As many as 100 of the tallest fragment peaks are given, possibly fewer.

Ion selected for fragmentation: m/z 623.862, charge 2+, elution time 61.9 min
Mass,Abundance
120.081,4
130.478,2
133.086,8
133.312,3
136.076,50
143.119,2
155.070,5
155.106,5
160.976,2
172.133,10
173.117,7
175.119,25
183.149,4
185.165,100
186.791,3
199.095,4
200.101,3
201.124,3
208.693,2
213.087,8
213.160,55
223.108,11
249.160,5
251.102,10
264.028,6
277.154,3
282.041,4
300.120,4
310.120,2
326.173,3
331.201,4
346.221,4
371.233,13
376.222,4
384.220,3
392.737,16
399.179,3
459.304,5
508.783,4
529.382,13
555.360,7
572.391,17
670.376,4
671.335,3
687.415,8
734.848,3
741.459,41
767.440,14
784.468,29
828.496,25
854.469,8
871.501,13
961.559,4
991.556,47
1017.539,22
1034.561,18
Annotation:
- 175.12: y1
- 346.22: y2
- 459.30: y3
- 572.39: y4
- 687.42: y5
- 784.47: y6
- 392.74: y6^2
- 871.50: y7
- 1034.56: y8
- 213.16: b2
- 376.22: b3
- 555.36: y4-NH3
- 767.44: y6-NH3
- 384.22: y6-NH3^2
- 854.47: y7-NH3
- 1017.54: y8-NH3
- 508.78: y8-H2O^2
- 185.17: a2
- 213.09: int PD
- 223.11: int YS-CO
- 249.16: int IY-CO
- 251.10: int YS
- 277.15: int IY
- 300.12: int SPD
- 326.17: int PDL
- 136.08: immonium Y
Candidate peptides:
1) VIYSPDLLK(carb)R, probability 0.90
Mods: carbamylation on K9 | Chemical formula: C57H95N15O16 | Backbone bonds with an ion: 8 of 9 | Protein match: Aminopeptidase (PTSG_02947, F2U3T3) | Protein positions: 548-557 | Taxon: Salpingoeca rosetta

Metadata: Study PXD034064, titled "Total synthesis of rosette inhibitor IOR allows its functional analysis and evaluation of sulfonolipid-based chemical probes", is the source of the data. Digest: trypsin.